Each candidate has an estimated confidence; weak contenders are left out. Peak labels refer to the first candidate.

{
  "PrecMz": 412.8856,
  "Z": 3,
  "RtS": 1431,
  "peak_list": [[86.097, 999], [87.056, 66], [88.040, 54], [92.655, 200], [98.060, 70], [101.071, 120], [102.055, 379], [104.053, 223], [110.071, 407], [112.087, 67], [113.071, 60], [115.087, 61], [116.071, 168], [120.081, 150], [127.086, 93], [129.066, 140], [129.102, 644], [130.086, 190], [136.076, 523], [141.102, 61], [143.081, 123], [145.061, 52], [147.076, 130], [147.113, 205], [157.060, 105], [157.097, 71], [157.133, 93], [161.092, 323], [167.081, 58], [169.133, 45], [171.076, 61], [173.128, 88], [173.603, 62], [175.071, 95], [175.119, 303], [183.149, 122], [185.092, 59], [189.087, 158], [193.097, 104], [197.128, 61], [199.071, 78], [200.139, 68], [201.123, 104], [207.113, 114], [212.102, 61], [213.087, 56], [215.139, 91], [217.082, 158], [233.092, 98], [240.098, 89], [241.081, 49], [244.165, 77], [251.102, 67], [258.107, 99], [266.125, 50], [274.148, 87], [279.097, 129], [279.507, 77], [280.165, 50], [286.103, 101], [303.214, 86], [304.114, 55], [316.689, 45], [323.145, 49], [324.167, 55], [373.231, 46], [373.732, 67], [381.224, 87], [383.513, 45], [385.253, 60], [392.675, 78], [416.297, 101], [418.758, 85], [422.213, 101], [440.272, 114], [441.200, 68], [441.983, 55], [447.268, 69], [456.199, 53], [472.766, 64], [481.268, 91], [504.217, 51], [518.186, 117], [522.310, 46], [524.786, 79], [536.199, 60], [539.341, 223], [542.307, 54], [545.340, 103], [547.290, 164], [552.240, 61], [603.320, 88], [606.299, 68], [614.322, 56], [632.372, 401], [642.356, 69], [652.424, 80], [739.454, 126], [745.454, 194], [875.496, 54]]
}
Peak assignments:
imm(L/I) 86.097
imm(E) 102.055
imm(R-NH3) 112.087
a2 161.092
b2-H2O 171.076
y1 175.119
b2 189.087
y3-NH3^2 200.139
b3-H2O 258.107
internal-SSE-H2O 286.103
y2 303.214
internal-SSE 304.114
y5^2 316.689
y6^2 373.231
y3 416.297
y8^2 481.268
y9^2 524.786
y4 545.340
y5 632.372
y6 745.454
Possible sequences:
1. TSSSELSELKR (0.99)
Modifications: none; Error: -0.6 ppm; Matched intensity: 31%; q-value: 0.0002; Protein match: Keratin 99 (LOC115581206, A0A671TU92); Protein positions: 378-388; Neutral mass: 1235.635 Da; Residues the ladder does not order: T1-S2, S4-E5

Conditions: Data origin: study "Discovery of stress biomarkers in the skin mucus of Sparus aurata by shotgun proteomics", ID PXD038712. This one is from Sparus aurata. The sample: material: skin mucus; treatment: hypoxia. Digestion enzyme: trypsin. MS/MS acquired on Q Exactive.